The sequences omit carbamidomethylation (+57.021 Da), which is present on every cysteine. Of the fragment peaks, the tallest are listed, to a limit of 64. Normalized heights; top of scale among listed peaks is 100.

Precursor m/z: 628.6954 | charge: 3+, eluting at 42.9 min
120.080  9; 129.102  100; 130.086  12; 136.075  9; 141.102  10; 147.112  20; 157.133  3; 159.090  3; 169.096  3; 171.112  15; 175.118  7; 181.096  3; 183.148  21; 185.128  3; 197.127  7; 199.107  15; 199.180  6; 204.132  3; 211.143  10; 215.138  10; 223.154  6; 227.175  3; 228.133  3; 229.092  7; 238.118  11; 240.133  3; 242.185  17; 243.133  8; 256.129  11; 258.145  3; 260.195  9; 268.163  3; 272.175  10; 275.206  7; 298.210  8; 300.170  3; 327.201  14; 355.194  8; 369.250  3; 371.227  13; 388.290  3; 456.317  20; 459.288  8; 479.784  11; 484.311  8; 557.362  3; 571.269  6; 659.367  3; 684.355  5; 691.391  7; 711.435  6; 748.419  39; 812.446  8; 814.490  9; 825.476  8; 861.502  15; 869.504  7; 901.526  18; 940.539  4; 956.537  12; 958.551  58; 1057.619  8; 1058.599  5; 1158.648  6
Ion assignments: 147.11 is y(1) +K; 275.21 is y(2) +K; 388.29 is y(3) +L; 691.39 is y(6) +SSE; 748.42 is y(7) +G; 861.50 is y(8) +L; 958.55 is y(9) +P; 479.78 is y(9)^2; 242.19 is b(2) +LK; 371.23 is b(3) +E; 484.31 is b(4) +I; 711.44 is b(6) +IN; 825.48 is b(7) +N; 129.10 is y(1)-H2O; 130.09 is y(1)-NH3; 940.54 is y(9)-H2O; 456.32 is a(4); 240.13 is internal LGS-H2O; 258.15 is internal LGS; 268.16 is internal PLG; 355.19 is internal PLGS; 571.27 is internal PLGSSE
Putative peptide: LKEIINNTPLGSSELKK, 99%
PTMs: none
Calculated mass: 1883.0728 Da
Mass error: -4.5 ppm
Intensity explained: 53%
Backbone bonds with an ion: 12 of 16
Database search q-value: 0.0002
Stretches of unproven order: L1-K2, I5-N6, S12-E14

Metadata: Sample: Mus musculus. Conditions of this sample: material: male germ cells; fraction: fraction 5. The digestion used trypsin. Setup: Q Exactive HF, HCD.